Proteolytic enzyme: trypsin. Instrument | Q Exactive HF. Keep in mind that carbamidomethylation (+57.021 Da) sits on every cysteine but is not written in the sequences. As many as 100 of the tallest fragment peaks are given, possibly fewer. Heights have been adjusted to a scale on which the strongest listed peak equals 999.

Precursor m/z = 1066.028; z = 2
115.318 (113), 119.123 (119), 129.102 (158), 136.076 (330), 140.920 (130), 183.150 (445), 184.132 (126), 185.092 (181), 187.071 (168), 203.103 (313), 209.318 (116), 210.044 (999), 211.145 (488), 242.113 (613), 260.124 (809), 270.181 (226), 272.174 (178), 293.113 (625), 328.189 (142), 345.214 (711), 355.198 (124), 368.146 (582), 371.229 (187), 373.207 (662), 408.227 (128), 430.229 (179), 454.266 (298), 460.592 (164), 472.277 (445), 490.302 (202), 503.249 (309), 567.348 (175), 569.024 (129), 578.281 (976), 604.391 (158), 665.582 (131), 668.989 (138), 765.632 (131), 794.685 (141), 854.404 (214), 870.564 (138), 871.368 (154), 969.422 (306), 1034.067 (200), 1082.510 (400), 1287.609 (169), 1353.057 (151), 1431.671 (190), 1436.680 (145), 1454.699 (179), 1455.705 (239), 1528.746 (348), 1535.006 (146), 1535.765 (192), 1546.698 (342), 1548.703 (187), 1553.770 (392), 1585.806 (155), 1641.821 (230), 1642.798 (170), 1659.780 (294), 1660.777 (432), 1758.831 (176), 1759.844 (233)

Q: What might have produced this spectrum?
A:
1) TTGIVLDSGDGVTHTVPIYEG	0.99

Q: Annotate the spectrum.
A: 136.08 (imm. Y), 183.15 (int(PI-CO)), 185.09 (b_2-H2O), 187.07 (y_2-H2O), 203.10 (b_2), 211.15 (int(PI)), 242.11 (b_3-H2O), 260.12 (b_3), 270.18 (int(GIV)), 293.11 (int(YE)), 328.19 (int(VLD)), 345.21 (a_4), 355.20 (b_4-H2O), 368.15 (y_3), 371.23 (int(TGIV)), 373.21 (b_4), 454.27 (b_5-H2O), 472.28 (b_5), 503.25 (int(PIYE)), 567.35 (b_6-H2O), 578.28 (y_5), 1287.61 (y_12), 1431.67 (y_14), 1436.68 (b_15-H2O), 1454.70 (b_15), 1455.71 (b_15 isotope), 1535.77 (b_16-H2O), 1546.70 (y_15), 1553.77 (b_16), 1659.78 (y_16), 1660.78 (y_16 isotope), 1758.83 (y_17), 1759.84 (y_17 isotope)

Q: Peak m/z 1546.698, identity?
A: m/z 1546.698 = y_15; the last 15 residues (DSGDGVTHTVPIYEG), charge 1+.